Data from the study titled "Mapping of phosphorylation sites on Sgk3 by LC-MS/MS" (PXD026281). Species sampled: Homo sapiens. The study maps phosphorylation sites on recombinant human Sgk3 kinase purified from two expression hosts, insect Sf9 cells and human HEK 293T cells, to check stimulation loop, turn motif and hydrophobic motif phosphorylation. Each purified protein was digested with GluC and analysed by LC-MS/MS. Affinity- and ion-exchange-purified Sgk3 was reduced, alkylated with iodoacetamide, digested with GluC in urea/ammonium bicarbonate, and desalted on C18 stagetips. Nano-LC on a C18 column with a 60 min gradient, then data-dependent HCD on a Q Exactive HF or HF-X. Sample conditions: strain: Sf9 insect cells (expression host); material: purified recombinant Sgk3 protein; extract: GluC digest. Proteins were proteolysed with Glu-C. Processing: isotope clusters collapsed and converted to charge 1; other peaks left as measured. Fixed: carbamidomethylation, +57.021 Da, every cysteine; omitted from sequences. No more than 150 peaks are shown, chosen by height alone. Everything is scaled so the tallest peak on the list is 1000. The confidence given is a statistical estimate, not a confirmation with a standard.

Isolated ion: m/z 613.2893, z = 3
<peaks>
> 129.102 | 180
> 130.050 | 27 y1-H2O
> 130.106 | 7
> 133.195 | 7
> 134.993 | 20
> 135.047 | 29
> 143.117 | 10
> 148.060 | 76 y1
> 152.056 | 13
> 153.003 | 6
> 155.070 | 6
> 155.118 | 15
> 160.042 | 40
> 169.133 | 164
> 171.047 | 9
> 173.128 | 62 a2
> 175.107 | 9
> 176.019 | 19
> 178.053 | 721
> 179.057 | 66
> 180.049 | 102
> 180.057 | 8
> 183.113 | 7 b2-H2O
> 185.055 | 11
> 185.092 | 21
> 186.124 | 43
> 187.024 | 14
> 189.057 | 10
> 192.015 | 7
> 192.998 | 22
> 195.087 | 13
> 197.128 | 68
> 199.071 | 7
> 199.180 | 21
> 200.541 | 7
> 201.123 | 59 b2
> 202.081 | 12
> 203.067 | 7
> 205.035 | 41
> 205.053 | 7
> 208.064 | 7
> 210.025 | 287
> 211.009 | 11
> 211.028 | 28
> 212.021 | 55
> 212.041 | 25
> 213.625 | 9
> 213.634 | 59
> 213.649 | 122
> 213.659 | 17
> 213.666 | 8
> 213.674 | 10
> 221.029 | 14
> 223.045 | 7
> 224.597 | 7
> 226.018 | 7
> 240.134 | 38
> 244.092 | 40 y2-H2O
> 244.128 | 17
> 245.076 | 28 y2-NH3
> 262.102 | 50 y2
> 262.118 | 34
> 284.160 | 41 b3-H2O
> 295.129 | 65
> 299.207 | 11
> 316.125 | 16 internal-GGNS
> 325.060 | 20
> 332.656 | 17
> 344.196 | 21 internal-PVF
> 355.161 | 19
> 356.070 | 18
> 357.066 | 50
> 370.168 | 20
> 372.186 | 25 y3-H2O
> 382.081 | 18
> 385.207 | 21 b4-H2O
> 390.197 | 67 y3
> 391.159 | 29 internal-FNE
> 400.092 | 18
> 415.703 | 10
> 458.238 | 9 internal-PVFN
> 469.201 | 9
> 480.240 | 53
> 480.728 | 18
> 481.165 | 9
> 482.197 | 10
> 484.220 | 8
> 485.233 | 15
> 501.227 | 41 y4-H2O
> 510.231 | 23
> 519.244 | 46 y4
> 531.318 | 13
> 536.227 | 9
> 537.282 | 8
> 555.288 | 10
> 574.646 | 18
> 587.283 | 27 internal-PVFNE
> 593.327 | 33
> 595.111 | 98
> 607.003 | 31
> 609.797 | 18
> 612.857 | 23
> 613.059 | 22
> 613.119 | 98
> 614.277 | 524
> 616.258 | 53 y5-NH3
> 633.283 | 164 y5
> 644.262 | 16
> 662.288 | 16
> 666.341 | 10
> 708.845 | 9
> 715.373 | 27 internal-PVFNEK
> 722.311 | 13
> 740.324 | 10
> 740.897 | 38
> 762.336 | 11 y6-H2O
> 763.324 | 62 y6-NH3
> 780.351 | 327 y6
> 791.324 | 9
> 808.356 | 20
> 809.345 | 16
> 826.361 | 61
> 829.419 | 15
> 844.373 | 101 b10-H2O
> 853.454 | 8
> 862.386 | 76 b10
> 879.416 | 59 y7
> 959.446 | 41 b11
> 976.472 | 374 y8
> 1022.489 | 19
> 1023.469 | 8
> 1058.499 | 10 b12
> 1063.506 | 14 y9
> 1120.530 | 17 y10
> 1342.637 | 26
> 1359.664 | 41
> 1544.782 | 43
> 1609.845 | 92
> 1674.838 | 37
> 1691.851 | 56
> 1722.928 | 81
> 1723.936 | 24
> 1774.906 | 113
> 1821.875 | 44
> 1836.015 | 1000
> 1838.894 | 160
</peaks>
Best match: LSTTGGNSGSPVFNEKNE
P(correct): 99%
Precursor mass error: -1.6 ppm; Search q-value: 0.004; Organism: Staphylococcus aureus; Neutral mass: 1836.846 Da; Specificity: one end was not made by the enzyme; Stretches of unproven order: L1-S2, T3-S8